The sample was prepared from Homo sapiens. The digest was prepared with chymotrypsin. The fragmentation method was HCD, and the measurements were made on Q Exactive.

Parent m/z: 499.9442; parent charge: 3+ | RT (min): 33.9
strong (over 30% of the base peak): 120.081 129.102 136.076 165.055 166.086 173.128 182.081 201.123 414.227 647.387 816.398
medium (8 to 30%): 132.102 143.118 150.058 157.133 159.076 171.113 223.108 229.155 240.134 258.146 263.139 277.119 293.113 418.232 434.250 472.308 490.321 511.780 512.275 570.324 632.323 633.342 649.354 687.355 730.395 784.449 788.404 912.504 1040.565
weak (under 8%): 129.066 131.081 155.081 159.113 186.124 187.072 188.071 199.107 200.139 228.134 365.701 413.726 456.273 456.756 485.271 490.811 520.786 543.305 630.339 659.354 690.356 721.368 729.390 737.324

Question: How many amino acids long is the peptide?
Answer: Residue count: 14.

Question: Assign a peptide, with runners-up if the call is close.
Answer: TVSAVQGAHPVLRY (0.99)

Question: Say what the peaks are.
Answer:
  136.076 immonium Y
  173.128 a2
  182.081 y1
  201.123 b2
  240.134 internal VSA-H2O
  258.146 internal VSA
  456.756 y8++
  512.275 y9-NH3++
  520.786 y9++
  570.324 y10++
  647.387 y5
  649.354 y12++
  784.449 y6
  912.504 y8
  1040.565 y9